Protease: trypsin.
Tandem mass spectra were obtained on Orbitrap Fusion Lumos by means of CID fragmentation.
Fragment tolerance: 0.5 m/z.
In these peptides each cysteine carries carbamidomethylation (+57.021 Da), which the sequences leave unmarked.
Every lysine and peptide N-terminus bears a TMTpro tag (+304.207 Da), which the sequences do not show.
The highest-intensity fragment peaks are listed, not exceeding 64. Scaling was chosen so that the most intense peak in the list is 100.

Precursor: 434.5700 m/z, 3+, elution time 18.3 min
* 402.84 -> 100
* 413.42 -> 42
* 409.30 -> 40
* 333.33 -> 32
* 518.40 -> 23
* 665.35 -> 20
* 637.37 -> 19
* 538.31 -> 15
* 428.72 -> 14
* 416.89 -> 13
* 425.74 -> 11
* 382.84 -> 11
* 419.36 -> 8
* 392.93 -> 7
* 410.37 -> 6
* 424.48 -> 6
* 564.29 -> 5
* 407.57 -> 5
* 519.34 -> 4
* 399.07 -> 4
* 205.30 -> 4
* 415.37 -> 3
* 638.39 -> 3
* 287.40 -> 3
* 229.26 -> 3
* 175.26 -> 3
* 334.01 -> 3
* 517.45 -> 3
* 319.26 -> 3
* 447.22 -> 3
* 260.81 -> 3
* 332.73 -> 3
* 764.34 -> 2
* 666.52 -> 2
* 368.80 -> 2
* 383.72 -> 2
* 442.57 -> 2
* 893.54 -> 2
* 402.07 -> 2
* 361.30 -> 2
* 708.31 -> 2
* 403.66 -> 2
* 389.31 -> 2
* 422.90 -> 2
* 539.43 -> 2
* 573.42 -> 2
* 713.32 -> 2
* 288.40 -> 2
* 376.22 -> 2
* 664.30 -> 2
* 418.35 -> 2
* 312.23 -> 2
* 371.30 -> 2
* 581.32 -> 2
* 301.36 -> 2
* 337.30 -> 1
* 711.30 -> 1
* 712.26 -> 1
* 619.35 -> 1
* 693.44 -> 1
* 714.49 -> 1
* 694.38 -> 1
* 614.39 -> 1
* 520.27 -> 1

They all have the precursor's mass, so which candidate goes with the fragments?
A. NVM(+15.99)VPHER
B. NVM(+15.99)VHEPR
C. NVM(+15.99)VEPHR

C, peptide NVM(+15.99)VEPHR. Number of matched b and y ions: 11 for A, 11 for B and 15 for C.

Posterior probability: 0.99
Peak annotations:
y1	175.26
y3++	205.30
y5++	319.26
b3++	333.33
b4++	382.84
y6++	392.93
y3	409.30
y3 isotope	410.37
b1	419.36
prec-H2O+++	428.72
b5++	447.22
b2	518.40
b2 isotope	519.34
y4	538.31
y4 isotope	539.43
b7++	564.29
y5 or a3	637.37
b3	665.35
b3 isotope	666.52
b4	764.34
b5	893.54